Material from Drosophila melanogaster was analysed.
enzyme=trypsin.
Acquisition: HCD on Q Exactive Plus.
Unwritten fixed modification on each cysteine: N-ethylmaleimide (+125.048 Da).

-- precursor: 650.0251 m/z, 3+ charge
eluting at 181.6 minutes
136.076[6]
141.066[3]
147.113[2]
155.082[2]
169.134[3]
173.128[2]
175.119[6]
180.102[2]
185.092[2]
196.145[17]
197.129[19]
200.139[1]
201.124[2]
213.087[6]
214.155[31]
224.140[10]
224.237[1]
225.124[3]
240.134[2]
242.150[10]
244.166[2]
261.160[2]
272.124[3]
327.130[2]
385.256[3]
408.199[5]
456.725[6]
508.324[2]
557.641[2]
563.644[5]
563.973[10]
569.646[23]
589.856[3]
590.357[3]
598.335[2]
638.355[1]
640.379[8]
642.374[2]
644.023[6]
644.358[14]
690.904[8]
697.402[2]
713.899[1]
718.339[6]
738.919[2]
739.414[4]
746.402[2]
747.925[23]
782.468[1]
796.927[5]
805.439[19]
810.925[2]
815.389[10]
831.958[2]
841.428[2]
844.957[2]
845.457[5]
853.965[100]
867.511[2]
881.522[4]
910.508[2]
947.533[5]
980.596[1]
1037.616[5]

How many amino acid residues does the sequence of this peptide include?
16 residues.

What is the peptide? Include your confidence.
QLPDNTTYTLIFRPLR, probability 0.99

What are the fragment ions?
175.119 = y1, 385.256 = y3, 508.324 = y8^2+, 589.856 = y9^2+, 640.379 = y10^2+, 690.904 = y11^2+, 747.925 = y12^2+, 805.439 = y13^2+, 853.965 = y14^2+, 569.646 = y14^3+, 910.508 = y15^2+, 242.150 = b2, 738.919 = y12-H2O^2+, 739.414 = y12-NH3^2+, 796.927 = y13-NH3^2+, 844.957 = y14-H2O^2+, 845.457 = y14-NH3^2+, 224.140 = b2-H2O, 225.124 = b2-NH3, 214.155 = a2, 644.023 = parent-H2O^3+, 185.092 = internal-PD-CO, 213.087 = internal-PD, 261.160 = internal-IF, 327.130 = internal-PDN, 136.076 = imm. Y, 590.357 = y9^2+ 13C